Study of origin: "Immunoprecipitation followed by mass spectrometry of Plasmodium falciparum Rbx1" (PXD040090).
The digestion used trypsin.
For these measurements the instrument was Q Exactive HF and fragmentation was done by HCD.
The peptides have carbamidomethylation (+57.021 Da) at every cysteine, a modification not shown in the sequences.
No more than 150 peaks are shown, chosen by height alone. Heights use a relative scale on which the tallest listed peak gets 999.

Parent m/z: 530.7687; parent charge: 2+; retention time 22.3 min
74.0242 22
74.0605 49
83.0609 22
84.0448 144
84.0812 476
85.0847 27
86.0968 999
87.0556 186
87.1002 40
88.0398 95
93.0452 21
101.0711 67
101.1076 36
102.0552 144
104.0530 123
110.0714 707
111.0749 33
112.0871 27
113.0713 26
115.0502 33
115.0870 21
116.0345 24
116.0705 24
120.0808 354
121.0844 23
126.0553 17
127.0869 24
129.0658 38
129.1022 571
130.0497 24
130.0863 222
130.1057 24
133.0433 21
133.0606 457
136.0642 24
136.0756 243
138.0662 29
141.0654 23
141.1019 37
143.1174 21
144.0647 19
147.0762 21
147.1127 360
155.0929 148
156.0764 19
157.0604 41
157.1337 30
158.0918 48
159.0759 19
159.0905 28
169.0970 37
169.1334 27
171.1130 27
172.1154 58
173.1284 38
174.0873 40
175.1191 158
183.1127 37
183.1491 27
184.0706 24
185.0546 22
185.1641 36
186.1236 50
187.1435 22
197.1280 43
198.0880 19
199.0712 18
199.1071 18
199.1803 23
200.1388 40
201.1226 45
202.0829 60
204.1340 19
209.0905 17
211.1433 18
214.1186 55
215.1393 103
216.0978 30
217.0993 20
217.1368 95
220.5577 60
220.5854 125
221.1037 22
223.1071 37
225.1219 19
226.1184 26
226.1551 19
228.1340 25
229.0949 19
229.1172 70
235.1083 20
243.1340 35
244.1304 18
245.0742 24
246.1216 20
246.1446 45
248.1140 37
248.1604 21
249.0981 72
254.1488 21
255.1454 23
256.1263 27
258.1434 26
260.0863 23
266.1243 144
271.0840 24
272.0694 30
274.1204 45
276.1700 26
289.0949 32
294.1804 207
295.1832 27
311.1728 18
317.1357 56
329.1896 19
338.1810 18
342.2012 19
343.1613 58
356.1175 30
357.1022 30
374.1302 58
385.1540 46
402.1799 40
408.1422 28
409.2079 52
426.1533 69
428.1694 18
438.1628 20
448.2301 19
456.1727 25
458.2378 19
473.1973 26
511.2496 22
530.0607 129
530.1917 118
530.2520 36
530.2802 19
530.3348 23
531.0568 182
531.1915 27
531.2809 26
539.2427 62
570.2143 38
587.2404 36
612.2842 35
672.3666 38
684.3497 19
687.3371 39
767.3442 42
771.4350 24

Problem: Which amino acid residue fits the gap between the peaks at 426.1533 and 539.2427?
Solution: Gap: 113.0894 | Match: leucine or isoleucine (L/I) | Residue mass: 113.0841

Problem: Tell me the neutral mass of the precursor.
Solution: The calculation (m/z − 1.00728) × 2 returns 1059.523 Da.

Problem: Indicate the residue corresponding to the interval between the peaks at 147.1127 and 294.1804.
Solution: The step is 147.0677; phenylalanine (F) has residue mass 147.0684 and matches it.

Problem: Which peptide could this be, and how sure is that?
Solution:
#1 HQCLIDFK (prob. 99%)

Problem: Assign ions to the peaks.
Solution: 86.0968 (immonium L/I), 110.0714 (immonium H), 129.1022 (y1-H2O+), 84.0812 (immonium K-NH3), 147.1127 (y1+), 120.0808 (immonium F), 130.0863 (y1-NH3+), 294.1804 (y2+), 84.0448 (immonium Q-NH3), 266.1243 (b2+), 88.0398 (immonium D), 249.0981 (b2-NH3+), 426.1533 (b3+), 101.0711 (immonium Q), 539.2427 (b4+), 409.2079 (y3+), 767.3442 (b6+), 87.1002 (immonium L/I isotope), 402.1799 (int. QCL), 248.1140 (b2-H2O+), 101.1076 (immonium K), 111.0749 (immonium H isotope), 408.1422 (b3-H2O+), 85.0847 (immonium K-NH3 isotope), 295.1832 (y2+ isotope), 276.1700 (y2-H2O+), 130.1057 (y1-H2O+ isotope), 121.0844 (immonium F isotope), 133.0433 (immonium C(cam)), 342.2012 (int. LID)

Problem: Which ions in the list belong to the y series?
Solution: y1, y2 and y3.

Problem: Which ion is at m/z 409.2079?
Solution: m/z 409.2079: y3+, the last 3 residues (DFK), charge 1+.

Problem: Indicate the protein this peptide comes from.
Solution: DNA damage-inducible protein 1, putative (PF3D7_1409300, Q8IM03), residues 340 to 347.